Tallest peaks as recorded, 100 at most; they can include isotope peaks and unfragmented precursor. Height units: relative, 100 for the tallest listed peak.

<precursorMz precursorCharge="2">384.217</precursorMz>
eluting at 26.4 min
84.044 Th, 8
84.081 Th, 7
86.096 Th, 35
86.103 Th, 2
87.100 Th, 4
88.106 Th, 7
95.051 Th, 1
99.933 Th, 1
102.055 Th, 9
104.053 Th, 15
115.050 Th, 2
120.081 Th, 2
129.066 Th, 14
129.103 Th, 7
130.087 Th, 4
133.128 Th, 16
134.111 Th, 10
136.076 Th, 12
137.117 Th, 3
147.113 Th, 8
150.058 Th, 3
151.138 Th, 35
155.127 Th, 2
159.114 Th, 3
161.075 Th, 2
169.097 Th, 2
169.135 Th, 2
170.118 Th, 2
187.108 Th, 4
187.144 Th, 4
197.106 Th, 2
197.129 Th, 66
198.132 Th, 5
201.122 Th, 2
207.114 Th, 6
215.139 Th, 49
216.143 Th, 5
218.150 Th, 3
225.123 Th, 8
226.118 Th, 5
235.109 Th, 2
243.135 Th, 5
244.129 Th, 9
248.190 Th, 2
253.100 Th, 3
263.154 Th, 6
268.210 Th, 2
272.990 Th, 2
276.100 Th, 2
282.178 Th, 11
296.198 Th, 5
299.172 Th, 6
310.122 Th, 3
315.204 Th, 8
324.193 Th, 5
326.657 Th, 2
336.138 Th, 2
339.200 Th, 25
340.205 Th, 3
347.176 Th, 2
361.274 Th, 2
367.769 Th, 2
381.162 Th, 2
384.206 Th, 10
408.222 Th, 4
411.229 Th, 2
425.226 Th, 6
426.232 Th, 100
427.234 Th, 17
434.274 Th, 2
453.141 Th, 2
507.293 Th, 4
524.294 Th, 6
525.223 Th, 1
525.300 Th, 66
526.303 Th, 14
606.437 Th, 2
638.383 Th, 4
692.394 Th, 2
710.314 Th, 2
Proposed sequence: EIVSGMK[+4.0251]
Confidence: 99%
Formula: C32H54[2H]4N8O11S
Matched intensity: 66%
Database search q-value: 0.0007
Source protein: Rho GDP-dissociation inhibitor 1 (ARHGDIA, P52565)
Protein's organism: Homo sapiens
Peak assignments: 84.044 (E-H2O immonium), 86.096 (L/I immonium), 87.100 (L/I immonium 13C), 102.055 (a1+), 104.053 (M immonium), 133.128 (y1-H2O+), 134.111 (y1-NH3+), 151.138 (y1+), 159.114 (internal VS-CO), 169.097 (internal VS-H2O), 187.108 (internal VS), 215.139 (a2+), 216.143 (a2+ 13C), 225.123 (b2-H2O+), 226.118 (internal VSG-H2O), 243.135 (b2+), 244.129 (internal VSG), 263.154 (y5++), 276.100 (internal SGM), 282.178 (y2+), 324.193 (b3-H2O+), 339.200 (y3+), 340.205 (y3+ 13C), 408.222 (y4-H2O+), 426.232 (y4+), 427.234 (y4+ 13C), 507.293 (y5-H2O+), 525.300 (y5+), 526.303 (y5+ 13C), 638.383 (y6+)

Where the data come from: The material is from Homo sapiens. The sample: strain: HAP1; material: cells; dose: 5 µM; time: 4 hours; extract: diGly (ubiquitin remnant) peptide enrichment. The proteins had been digested by trypsin. Instrument used: Q Exactive Plus. Fragmentation used: HCD.